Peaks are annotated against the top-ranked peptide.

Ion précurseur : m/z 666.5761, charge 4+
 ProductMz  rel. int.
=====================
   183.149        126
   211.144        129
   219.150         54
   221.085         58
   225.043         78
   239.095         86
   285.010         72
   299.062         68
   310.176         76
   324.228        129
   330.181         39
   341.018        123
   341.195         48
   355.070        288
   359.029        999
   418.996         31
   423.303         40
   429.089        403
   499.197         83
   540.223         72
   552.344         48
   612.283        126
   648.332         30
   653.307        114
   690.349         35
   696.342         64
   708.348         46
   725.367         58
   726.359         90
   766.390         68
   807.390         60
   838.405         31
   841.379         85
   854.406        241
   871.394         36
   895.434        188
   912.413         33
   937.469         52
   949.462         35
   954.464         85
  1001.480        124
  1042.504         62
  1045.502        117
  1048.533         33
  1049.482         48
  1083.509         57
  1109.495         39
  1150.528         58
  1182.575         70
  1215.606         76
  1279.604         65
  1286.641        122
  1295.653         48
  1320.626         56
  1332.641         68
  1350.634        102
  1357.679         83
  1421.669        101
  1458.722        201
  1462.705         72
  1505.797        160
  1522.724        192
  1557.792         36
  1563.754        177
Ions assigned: y2 +YK = 310.176, y7 = 912.413, y8 +H = 1049.482, y9 +T = 1150.528, y11 +GI = 1320.626, y12(2+) +A = 696.342, y13 +A = 1462.705, y14 +T = 1563.754, b4 = 499.197, b5 +L = 612.283, b6 +L = 725.367, b7 +E = 854.406, b8 +F = 1001.480
Best match: DHM[Oxidation]VLLEFVTAAGITHGM[Carbamidomethyl]DELYK
Reliability: speculative
Competing matches: DHM[Oxidation]VLLEFVTAAGITHGMD[Carbamidomethyl]ELYK, speculative; DHM[Oxidation]VLLEFVTAAGITHGMDE[Carbamidomethyl]LYK, speculative
Too few site-determining ions to place the modification firmly.
Measured neutral mass: 2662.275 Da

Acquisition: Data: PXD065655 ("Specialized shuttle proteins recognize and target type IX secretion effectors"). Source species: Flavobacterium johnsoniae. The study asks which PorP/SprF-like shuttle proteins recognize Type B C-terminal domains (CTDs) of type IX secretion substrates in Flavobacterium johnsoniae. Strains producing sfGFP fused to various CTDs, or periplasmic sfGFP as a control, were cross-linked and anti-GFP pull-downs were analysed by label-free quantitative proteomics, with three biological replicates each injected three times. The sample: strain: CJ1827 (streptomycin-resistant derivative of ATCC 17061); material: cell lysate; medium: Casitone Yeast Extract (CYE); extract: anti-GFP co-immunoprecipitation after DSSO cross-linking. Proteins were proteolysed with trypsin. MS used: Q Exactive Plus. Charge deconvolution was applied to those fragments whose charge was readable.